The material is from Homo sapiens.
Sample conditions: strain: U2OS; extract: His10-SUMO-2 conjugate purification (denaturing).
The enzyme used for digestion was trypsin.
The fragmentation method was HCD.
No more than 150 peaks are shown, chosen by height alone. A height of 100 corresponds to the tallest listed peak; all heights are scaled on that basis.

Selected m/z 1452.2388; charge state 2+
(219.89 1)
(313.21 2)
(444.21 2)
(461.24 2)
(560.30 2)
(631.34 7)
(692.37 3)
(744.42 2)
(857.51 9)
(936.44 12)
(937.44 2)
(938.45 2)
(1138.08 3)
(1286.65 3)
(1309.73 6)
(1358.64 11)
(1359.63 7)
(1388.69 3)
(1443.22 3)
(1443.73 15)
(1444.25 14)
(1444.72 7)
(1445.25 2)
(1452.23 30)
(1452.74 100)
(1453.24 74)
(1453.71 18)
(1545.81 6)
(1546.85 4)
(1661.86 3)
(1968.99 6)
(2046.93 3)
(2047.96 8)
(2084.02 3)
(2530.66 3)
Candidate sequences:
* VVEINHEDLGHDHVSHLDILAVQEGK [0.90]
Modified residues: none | Share of listed intensity explained: 78% | Bond coverage: 9 of 25 | Taxon: Homo sapiens | Measured neutral mass: 2902.463 Da
Peak assignments: 461.24 is y4 | 560.30 is y5 | 631.34 is y6 | 744.42 is y7 | 857.51 is y8 | 1309.73 is y12 | 1545.81 is y14 | 692.37 is b6 | 936.44 is b8 | 1358.64 is b12 | 444.21 is y4-NH3 | 1443.22 is p-H2O^2 | 1443.73 is p-NH3^2 | 1452.23 is p^2 | 937.44 is b8 iso1 | 938.45 is b8 iso2 | 1359.63 is b12 iso1 | 1452.74 is p^2 iso1 | 1453.24 is p^2 iso2